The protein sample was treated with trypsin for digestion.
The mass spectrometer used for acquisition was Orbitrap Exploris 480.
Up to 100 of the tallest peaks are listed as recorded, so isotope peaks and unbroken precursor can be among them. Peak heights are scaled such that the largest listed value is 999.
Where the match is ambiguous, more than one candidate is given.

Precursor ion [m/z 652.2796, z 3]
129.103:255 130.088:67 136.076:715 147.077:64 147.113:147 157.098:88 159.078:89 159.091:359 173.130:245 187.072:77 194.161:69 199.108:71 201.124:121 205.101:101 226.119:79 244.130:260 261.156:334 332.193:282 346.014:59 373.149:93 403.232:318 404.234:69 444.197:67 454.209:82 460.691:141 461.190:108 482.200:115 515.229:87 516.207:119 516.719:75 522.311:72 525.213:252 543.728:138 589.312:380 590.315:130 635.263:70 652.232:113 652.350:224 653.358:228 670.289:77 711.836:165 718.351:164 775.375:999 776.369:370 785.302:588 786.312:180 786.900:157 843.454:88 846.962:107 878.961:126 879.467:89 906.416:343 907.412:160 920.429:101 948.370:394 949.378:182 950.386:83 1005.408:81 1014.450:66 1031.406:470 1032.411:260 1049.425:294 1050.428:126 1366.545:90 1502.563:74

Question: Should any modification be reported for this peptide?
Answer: No, nothing to report.

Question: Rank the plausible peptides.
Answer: AGDTHSTDYTMGEWAANK
Posterior probability: 0.99

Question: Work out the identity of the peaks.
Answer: 147.113 (y1 +K); 261.156 (y2 +N); 332.193 (y3 +A); 403.232 (y4 +A); 589.312 (y5 +W); 718.351 (y6 +E); 775.375 (y7 +G); 906.416 (y8 +M); 482.200 (b5); 670.289 (b7 +ST); 785.302 (b8 +D); 948.370 (b9 +Y); 1049.425 (b10 +T); 525.213 (b10^2); 1366.545 (b13 +MGE); 129.103 (y1-H2O); 130.088 (y1-NH3); 244.130 (y2-NH3); 1031.406 (b10-H2O); 516.207 (b10-H2O^2); 454.209 (a5); 159.078 (internal GE-CO); 187.072 (internal GE); 373.149 (internal GEW); 136.076 (imm Y); 159.091 (imm W); 404.234 (y4 M+1); 590.315 (y5 M+1); 786.312 (b8 M+1); 907.412 (y8 M+1); 949.378 (b9 M+1); 950.386 (b9 M+2); 1032.411 (b10-H2O M+1); 1050.428 (b10 M+1)

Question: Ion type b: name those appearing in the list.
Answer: b5, b7, b8, b9, b10 and b13.

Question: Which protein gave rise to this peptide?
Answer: Extracellular metalloproteinase NpI (NpI, Q2U1G7, Aspergillus oryzae), residues 473 to 490.

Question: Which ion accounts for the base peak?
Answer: m/z 775.375 is identified as y7, representing the last 7 residues (GEWAANK), charge 1+.

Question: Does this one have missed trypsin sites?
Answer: The peptide contains none.